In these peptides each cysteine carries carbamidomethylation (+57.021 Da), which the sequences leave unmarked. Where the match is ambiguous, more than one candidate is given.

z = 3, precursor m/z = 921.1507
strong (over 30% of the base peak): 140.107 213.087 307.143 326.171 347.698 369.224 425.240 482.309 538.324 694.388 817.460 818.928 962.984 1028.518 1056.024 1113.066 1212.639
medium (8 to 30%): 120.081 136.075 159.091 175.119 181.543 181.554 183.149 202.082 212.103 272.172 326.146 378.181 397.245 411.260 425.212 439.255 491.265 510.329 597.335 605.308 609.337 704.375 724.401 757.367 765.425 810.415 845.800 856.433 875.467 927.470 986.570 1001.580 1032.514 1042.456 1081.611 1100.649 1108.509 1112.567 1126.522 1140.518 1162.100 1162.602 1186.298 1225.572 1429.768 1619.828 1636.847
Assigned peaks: 326.171 -> b3 | 962.984 -> y16 2+ | 1056.024 -> y17 2+ | 538.324 -> b5 | 425.240 -> int(PDIV) | 307.143 -> y2 | 1113.066 -> y18 2+ M+1 | 817.460 -> y7 | 439.255 -> b4 | 1001.580 -> y8 | 605.308 -> y5 | 378.181 -> y3 | 1162.602 -> y19 2+ M+1 | 704.375 -> y6 | 411.260 -> a4 | 1100.649 -> y9 | 1112.567 -> y18 2+ | 510.329 -> a5 | 159.091 -> immonium W | 724.401 -> int(PDIVLW) | 183.149 -> a2 | 1162.100 -> y19 2+ | 1429.768 -> y12 | 491.265 -> y4
Best hit: IPDIVLWPTCHDDVVK[Propionyl]IVNLACK
Chance of being right: 90%
Formula: C125H201N31O35S2; Monoisotopic mass: 2760.4343 Da; Share of listed intensity explained: 41%; Backbone bonds with an ion: 14 of 22; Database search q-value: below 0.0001; Protein match: Alkyldihydroxyacetonephosphate synthase, peroxisomal (AGPS, O00116); Location: 205-227; Taxon: Homo sapiens; Order taken from the database: I1-D3, P8-H11, D12-V14, C22-K23

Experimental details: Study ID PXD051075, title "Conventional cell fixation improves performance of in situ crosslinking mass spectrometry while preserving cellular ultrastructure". Species listed for the study: Escherichia coli and Homo sapiens. Sample details: strain: A549; material: cells; treatment: 4% formaldehyde fixation; dose: 1 mM labeling reagent; time: 30 min labeling; medium: Ham's F-12K with 10% FBS. Proteolysis: trypsin. Acquired on Orbitrap Eclipse with HCD.